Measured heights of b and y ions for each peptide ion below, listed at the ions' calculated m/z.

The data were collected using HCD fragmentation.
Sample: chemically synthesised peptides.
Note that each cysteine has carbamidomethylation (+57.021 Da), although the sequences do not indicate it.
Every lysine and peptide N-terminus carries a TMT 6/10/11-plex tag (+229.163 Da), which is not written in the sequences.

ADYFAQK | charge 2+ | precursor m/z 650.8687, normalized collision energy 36
301.207:22 [b1],376.276:39 [y1],416.234:100 [b2],504.334:26 [y2],575.371:39 [y3],579.298:34 [b3],722.440:28 [y4],726.366:37 [b4],
797.403:33 [b5],885.503:45 [y5],925.462:24 [b6],1000.530:23 [y6]

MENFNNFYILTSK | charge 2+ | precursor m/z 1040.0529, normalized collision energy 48
361.211:96 [b1],376.276:55 [y1],463.308:31 [y2],490.253:100 [b2],564.355:28 [y3],604.296:85 [b3],677.440:13 [y4],751.365:30 [b4],
790.524:5 [y5],865.408:38 [b5],953.587:2 [y6],979.451:39 [b6],1126.519:8 [b7],1289.582:3 [b8]

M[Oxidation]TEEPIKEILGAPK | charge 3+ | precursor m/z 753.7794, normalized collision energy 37
376.276:11 [y1],377.206:6 [b1],473.328:100 [y2],478.253:2 [b2],544.366:12 [y3],601.387:47 [y4],607.296:4 [b3],652.370:5 [b7 2+],
657.431:13 [y8 2+],713.974:2 [y9 2+],714.471:36 [y5],716.892:15 [b8 2+],736.339:7 [b4],762.500:38 [y10 2+],773.434:10 [b9 2+],827.555:17 [y6],
829.976:5 [b10 2+],858.486:5 [b11 2+],891.542:31 [y12 2+],894.005:3 [b12 2+],942.066:13 [y13 2+],956.598:11 [y7],1313.856:1 [y8],1523.993:1 [y10],
1884.055:2 [b13]

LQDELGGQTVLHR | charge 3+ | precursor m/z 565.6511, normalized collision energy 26
175.119:16 [y1],213.135:2 [y3 2+],262.669:3 [y4 2+],312.178:19 [y2],313.193:10 [y5 2+],343.254:4 [b1],377.222:5 [y6 2+],405.733:20 [y7 2+],
425.262:34 [y3],434.243:34 [y8 2+],471.313:11 [b2],490.785:15 [y9 2+],524.330:26 [y4],555.307:4 [y10 2+],586.340:35 [b3],625.378:50 [y5],
715.382:100 [b4],753.437:11 [y6],760.917:4 [b12 2+],810.458:19 [y7],828.466:40 [b5],867.480:54 [y8],885.488:21 [b6],942.509:16 [b7],
980.564:6 [y9],1070.568:6 [b8],1171.616:3 [b9],1270.684:1 [b10],1383.768:1 [b11]

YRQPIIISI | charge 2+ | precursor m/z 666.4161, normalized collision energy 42
132.102:11 [y1],219.134:29 [y2],387.727:37 [b4 2+],393.234:4 [b1],444.269:100 [b5 2+],470.303:1 [y8 2+],500.811:59 [b6 2+],549.335:17 [b2],
557.353:12 [b7 2+],600.869:5 [b8 2+],677.393:5 [b3],774.446:3 [b4],887.530:24 [b5],1000.614:16 [b6],1113.698:1 [b7]

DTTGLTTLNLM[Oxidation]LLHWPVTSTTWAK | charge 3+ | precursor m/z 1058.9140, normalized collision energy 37
345.197:12 [b1],376.276:47 [y1],446.245:5 [b2],447.313:24 [y2],547.292:6 [b3],604.314:8 [b4],633.392:23 [y3],703.388:8 [y10 2+],
717.398:25 [b5],734.440:16 [y4],818.446:19 [b6],835.488:11 [y5],885.487:10 [b14 2+],919.493:19 [b7],922.520:12 [y6],1023.567:16 [y7],
1032.578:20 [b8],1122.636:5 [y8],1146.620:20 [b9],1219.688:100 [y9],1259.704:11 [b10],1405.768:14 [y10],1406.740:10 [b11],1519.824:5 [b12],
1542.827:4 [y11]

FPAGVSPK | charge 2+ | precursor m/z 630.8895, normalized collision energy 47
376.276:43 [y1],377.239:58 [b1],473.328:100 [y2],545.328:7 [b3],560.361:33 [y3],602.350:19 [b4],659.429:3 [y4],701.418:7 [b5],
716.450:8 [y5],787.488:6 [y6],788.450:3 [b6],884.540:11 [y7]

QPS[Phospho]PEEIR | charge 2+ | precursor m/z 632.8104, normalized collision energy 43
175.119:57 [y1],288.203:69 [y2],358.229:100 [b1],417.246:15 [y3],455.282:3 [b2],546.288:2 [y4],643.341:34 [y5]